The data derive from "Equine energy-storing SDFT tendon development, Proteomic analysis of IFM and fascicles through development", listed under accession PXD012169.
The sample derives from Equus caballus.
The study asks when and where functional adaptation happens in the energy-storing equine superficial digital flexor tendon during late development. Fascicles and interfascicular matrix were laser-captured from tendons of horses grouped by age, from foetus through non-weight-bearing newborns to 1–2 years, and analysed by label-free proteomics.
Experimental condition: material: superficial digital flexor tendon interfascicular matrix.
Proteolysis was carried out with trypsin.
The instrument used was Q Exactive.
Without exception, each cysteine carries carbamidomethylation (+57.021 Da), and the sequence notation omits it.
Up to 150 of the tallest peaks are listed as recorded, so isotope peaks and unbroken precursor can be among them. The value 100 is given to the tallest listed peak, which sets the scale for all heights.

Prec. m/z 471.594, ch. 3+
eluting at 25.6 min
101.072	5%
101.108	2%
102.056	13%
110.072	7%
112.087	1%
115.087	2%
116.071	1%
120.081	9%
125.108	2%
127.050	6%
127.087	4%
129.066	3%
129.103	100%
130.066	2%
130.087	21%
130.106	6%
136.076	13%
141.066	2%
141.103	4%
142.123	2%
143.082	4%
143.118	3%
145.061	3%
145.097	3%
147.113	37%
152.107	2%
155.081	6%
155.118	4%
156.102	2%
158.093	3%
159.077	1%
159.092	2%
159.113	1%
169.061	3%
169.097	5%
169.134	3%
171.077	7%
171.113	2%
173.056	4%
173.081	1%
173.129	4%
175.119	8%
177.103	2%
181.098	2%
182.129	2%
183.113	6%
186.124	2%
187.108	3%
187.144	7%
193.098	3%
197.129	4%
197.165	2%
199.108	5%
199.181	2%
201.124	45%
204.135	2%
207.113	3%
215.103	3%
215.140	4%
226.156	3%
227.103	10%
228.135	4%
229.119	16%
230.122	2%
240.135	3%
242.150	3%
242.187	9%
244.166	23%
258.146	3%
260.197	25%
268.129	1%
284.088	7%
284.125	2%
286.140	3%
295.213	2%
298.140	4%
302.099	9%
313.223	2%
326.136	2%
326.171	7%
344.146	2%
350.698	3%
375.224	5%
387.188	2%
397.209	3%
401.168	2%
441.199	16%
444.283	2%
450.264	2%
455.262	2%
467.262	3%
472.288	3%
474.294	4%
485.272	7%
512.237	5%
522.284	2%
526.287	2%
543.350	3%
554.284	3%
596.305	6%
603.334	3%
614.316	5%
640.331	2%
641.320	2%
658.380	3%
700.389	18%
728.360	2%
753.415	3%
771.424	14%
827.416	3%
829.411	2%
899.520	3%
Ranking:
- VEGDLKAPEVDLK, toss-up, 50%
- VEGDLKAPEVDIK, toss-up, 50%
Leucine and isoleucine cannot be told apart here.
Marked peaks for the first candidate: 101.11 (imm. K), 102.06 (imm. E), 129.10 (y1-H2O), 130.09 (y1-NH3), 130.11 (y1-H2O 13C), 147.11 (y1), 201.12 (a2), 229.12 (b2), 230.12 (b2 13C), 242.19 (y2-H2O), 258.15 (a3), 260.20 (y2), 268.13 (b3-H2O), 284.09 (internal EGD-H2O), 286.14 (b3), 298.14 (internal APE), 302.10 (internal EGD), 313.22 (internal LKA), 326.14 (internal EVD-H2O), 326.17 (internal PEV), 344.15 (internal EVD), 350.70 (y6^2+), 375.22 (y3), 397.21 (b8-NH3^2+), 401.17 (b4), 441.20 (internal PEVD), 450.26 (y8^2+), 474.29 (y4), 554.28 (internal PEVDL), 603.33 (y5), 700.39 (y6), 753.42 (y7-H2O), 771.42 (y7), 899.52 (y8)